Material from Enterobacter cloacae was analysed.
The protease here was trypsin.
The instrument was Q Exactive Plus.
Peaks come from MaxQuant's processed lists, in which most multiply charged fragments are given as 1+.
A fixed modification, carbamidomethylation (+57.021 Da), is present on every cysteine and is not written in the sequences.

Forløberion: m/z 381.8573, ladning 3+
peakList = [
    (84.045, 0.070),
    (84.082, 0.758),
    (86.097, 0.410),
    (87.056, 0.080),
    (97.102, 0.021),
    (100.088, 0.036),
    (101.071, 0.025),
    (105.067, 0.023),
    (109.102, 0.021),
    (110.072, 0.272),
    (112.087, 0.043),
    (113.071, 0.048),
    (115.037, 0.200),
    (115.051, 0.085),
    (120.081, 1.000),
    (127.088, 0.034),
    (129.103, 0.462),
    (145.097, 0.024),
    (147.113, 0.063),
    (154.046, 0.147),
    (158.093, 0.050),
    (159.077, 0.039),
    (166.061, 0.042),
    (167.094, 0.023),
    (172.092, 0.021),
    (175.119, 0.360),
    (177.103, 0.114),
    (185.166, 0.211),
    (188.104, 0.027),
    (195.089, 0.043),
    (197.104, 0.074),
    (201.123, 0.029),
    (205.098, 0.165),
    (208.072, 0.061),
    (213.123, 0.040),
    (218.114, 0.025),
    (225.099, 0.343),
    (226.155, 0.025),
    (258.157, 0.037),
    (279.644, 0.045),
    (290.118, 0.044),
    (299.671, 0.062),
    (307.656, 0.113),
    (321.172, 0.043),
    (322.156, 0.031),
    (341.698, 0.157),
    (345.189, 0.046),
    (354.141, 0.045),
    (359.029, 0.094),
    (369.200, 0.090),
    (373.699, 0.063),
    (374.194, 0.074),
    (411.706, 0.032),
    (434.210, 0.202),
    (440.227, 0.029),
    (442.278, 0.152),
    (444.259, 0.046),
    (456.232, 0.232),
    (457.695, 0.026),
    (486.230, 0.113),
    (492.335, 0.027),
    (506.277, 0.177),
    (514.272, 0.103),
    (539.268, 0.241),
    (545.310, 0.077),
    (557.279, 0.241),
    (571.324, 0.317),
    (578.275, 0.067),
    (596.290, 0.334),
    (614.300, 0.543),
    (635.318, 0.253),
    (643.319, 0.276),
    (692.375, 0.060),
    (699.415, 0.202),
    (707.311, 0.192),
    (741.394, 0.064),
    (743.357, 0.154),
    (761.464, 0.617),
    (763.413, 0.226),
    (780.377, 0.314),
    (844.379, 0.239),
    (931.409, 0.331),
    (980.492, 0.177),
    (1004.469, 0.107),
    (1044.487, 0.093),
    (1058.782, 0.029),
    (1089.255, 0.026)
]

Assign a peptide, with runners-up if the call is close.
{"VISHEQQM[Oxidation]R": "very high, 99%"}

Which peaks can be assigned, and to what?
ion	m/z
y1	175.119
y2	322.156
y4	578.275
y5	707.311
y6	844.379
y7	931.409
y8	1044.487
b7²⁺	411.706
y1-NH3	158.093
y2-CH4SO	258.157
y4-CH4SO	514.272
y5-CH4SO	643.319
y6-CH4SO	780.377
y7-NH3²⁺	457.695
y8-CH4SO	980.492
a2	185.166
immonium E-H2O	84.045
immonium L/I	86.097
immonium Q	101.071
immonium H	110.072
immonium R-NH3	112.087

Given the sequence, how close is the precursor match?
Calculated m/z: 381.8574; error: -0.1 ppm.

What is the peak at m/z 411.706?
The signal at m/z 411.706 corresponds to b7²⁺, namely the first 7 residues (VISHEQQ), charge 2+.